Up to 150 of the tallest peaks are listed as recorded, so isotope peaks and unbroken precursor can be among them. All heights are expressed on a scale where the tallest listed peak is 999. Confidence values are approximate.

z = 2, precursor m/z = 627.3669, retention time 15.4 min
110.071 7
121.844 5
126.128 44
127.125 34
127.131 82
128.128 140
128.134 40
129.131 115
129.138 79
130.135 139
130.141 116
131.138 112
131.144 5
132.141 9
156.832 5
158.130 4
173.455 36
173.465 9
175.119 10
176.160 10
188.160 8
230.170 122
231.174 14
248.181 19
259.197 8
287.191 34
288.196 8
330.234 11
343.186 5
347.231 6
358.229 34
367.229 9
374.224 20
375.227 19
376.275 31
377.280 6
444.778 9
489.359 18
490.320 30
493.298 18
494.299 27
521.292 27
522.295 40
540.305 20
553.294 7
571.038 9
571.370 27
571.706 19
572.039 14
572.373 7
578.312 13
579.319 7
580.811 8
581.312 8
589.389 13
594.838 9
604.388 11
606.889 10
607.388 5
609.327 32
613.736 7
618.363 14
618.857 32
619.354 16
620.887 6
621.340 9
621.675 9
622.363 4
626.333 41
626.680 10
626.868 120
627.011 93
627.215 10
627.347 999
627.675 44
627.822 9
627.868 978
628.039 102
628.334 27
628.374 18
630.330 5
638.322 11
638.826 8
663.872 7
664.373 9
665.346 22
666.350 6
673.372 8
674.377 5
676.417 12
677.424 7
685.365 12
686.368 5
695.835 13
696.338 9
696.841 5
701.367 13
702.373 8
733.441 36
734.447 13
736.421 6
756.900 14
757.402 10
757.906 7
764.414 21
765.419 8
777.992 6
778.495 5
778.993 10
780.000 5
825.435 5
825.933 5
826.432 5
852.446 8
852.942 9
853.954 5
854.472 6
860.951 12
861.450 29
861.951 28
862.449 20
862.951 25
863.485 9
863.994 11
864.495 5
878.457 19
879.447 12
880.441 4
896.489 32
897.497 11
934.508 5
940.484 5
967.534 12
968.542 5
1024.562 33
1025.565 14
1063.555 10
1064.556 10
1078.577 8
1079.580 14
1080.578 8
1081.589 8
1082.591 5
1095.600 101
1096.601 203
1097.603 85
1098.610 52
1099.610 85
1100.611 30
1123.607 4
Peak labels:
  376.28 y1
  490.32 y2
  589.39 y3
  676.42 y4
  733.44 y5
  967.53 y7
  287.19 b1
  358.23 b2
  521.29 b3
  578.31 b4
  665.35 b5
  764.41 b6
  878.46 b7
  259.20 a1
  330.23 a2
  493.30 a3
  736.42 a6
  618.36 precursor-H2O^2
  618.86 precursor-NH3^2
  230.17 intact tag
  126.13 reporter
  127.13 reporter
  127.13 reporter
  128.13 reporter
  128.13 reporter
  129.13 reporter
  129.14 reporter
  130.14 reporter
  130.14 reporter
  131.14 reporter
  131.14 reporter
  132.14 reporter iso1
  231.17 intact tag iso1
  288.20 b1 iso1
  377.28 y1 iso1
  579.32 b4 iso1
  619.35 precursor-NH3^2 iso1
  666.35 b5 iso1
  677.42 y4 iso1
  734.45 y5 iso1
  765.42 b6 iso1
  968.54 y7 iso1
Putative IDs:
* (tmt)-GAYGSVNK(tmt): 99%
Formula: C50[13C]8H94N12[15N]2O16
Share of listed intensity explained: 27%
Bond coverage: 7 of 7
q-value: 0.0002
From protein: Dual specificity mitogen-activated protein kinase kinase 4 (MAP2K4, P45985)
Species: Homo sapiens
Measured neutral mass: 1252.719 Da

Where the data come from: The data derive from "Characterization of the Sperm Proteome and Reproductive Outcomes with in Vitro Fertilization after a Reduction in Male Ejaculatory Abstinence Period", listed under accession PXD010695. Sample organism: Homo sapiens. Sample conditions: material: sperm from semen; clinical group: normal. The digest was prepared with trypsin. The instrument in this experiment was Orbitrap Fusion; ions were fragmented by HCD.